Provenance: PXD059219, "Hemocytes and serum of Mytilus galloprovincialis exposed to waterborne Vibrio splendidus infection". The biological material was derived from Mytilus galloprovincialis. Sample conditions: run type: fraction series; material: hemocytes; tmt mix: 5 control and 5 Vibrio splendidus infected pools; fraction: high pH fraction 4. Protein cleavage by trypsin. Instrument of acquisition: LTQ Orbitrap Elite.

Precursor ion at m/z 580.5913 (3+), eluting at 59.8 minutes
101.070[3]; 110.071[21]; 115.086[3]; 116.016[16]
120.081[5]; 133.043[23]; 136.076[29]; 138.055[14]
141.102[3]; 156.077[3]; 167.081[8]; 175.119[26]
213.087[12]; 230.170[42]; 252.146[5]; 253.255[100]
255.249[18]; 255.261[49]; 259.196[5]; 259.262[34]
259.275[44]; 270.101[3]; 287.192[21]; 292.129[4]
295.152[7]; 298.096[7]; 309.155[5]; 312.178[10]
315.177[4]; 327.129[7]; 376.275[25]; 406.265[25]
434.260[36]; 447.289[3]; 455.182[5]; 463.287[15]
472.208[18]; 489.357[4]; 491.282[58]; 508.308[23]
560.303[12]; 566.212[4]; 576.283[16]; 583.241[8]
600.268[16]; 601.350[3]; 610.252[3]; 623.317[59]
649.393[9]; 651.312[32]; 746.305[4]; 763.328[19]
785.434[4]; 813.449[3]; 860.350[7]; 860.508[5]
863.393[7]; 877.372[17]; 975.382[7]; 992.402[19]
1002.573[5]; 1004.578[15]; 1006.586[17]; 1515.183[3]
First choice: [+229.1629]-GFGC[+57.0215]PN[+0.9840]NYQC[+57.0215]HR [0.99]
Chemical formula: C70[13C]4H107N22[15N]O22S2
Theoretical neutral mass: 1738.7507 Da
Precursor mass error: +0.8 ppm
Matched intensity: 56%
Bonds covered: 11 of 11
From protein: Defensin MGD-1 (FH3, P80571)
Position in protein: 1-12
Protein's organism: Mytilus galloprovincialis
Order not fixed by the main ion series: none
Labelled peaks:
mz,ion
101.070,Imm-Q
110.071,Imm-H
120.081,Imm-F
133.043,Imm-C(cam)
136.076,Imm-Y
175.119,y1
213.087,int. PN[+0.9840]
230.170,whole tag
259.196,a1
270.101,int. C[+57.0215]H-CO
287.192,b1
292.129,int. YQ
295.152,y2-NH3
298.096,int. C[+57.0215]H
312.178,y2
327.129,int. PN[+0.9840]N
406.265,a2
434.260,b2
455.182,y3-NH3
463.287,a3
472.208,y3
491.282,b3
583.241,y4-NH3
600.268,y4
623.317,a4
651.312,b4
746.305,y5-NH3
763.328,y5
860.350,y6-NH3
863.393,b6
877.372,y6
975.382,y7-NH3
992.402,y7